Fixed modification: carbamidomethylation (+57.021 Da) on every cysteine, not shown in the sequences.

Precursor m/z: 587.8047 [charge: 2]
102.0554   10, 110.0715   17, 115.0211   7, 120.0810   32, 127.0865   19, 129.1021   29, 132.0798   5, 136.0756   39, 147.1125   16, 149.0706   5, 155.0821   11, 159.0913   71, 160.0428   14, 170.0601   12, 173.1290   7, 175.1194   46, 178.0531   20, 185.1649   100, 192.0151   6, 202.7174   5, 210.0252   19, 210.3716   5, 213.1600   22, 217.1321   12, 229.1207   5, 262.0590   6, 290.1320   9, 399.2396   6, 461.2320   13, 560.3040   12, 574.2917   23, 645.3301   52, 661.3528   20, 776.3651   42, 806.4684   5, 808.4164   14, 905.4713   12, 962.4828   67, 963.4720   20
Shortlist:
  LVWMAGQVDR: 0.99
Modifications: none
Chemical formula: C52H83N15O14S
Monoisotopic mass: 1173.5965 Da
Matched intensity: 43%
Residues the ladder does not order: L1-V2, G6-D9
Marked peaks: 159.0913 [imm. W], 175.1194 [y1], 185.1649 [a2], 213.1600 [b2], 399.2396 [b3], 574.2917 [y5], 645.3301 [y6], 776.3651 [y7]

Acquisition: Digestion: trypsin. For these measurements the instrument was Orbitrap Fusion. Charge deconvolution was applied to those fragments whose charge was readable.